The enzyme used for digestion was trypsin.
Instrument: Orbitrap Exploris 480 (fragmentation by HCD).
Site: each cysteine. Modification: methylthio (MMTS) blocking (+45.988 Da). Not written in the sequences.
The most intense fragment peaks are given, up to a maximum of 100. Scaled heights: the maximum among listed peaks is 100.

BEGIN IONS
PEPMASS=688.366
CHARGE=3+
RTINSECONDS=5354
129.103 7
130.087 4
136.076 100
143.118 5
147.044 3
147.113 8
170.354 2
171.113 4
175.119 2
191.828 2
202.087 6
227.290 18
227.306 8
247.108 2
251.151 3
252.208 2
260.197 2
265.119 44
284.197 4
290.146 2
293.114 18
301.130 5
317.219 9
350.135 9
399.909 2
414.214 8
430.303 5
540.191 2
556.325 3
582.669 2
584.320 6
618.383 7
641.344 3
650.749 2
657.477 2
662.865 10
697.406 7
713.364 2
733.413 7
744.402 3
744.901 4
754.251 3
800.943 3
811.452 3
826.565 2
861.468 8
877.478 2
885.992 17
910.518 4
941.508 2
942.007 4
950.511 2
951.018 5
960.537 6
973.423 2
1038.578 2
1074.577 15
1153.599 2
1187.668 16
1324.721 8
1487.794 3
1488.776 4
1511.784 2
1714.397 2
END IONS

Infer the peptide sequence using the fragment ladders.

Precursor m/z = 688.366, charge = 3+, neutral mass = 2062.076 Da.

In the y series, reading runs from the C-terminus and begins at water plus a proton (19.018):
y1 147.113: +128.095 = K
y2 260.197: +113.084 = L/I
y3 317.219: +57.022 = G
y4 430.303: +113.084 = L/I
y6 618.383: +188.080 = a gap (could be G + M, or S + T, in either order)
y7 733.413: +115.030 = D
y8 861.468: +128.055 = Q
y9 960.537: +99.069 = V
y10 1074.577: +114.040 = N
y11 1187.668: +113.091 = L/I
y12 1324.721: +137.053 = H
y13 1487.794: +163.073 = Y
Step from the last y ion to MH+: 575.29 = residues not identified by this step

b ladder, starting at 1.007 for a proton, read from the N-terminus:
b2 293.114: +292.107 = a gap (could be E + Y, in either order)
b3 350.135: +57.021 = G

Across the two ladders, b 350.135 to the complement of y 1487.794: 226.16 = a mass that would fit L/I + L/I

Combined: <292.107>G<226.16>YHLNVQD<188.080>LGLK. These steps give only the mass of each gap. Mass does not tell L from I, so L stands for either.

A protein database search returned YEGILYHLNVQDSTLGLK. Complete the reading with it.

YE weighs 292.106, for the gap of 292.107.
IL weighs 226.168, for the gap of 226.16.
ST weighs 188.080, for the gap of 188.080.
Total: 2062.074 Da calculated, 2062.076 Da from the precursor.

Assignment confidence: high
Ion assignments: 129.103 [y1-18]; 130.087 [y1-17]; 136.076 [imm Y]; 143.118 [int(GI-28)]; 147.113 [y1]; 171.113 [int(GI)]; 251.151 [int(HL)]; 260.197 [y2]; 265.119 [a2]; 284.197 [int(GIL)]; 293.114 [b2]; 301.130 [int(YH)]; 317.219 [y3]; 350.135 [b3]; 414.214 [int(LYH)]; 430.303 [y4]; 618.383 [y6]; 662.865 [y12^2]; 733.413 [y7]; 744.402 [y13^2]; 744.901 [y13^2 isotope]; 800.943 [y14^2]; 861.468 [y8]; 877.478 [y16-17^2]; 885.992 [y16^2]; 941.508 [y17-18^2]; 942.007 [y17-17^2]; 950.511 [y17^2]; 951.018 [y17^2 isotope]; 960.537 [y9]; 1074.577 [y10]; 1187.668 [y11]; 1324.721 [y12]; 1487.794 [y13]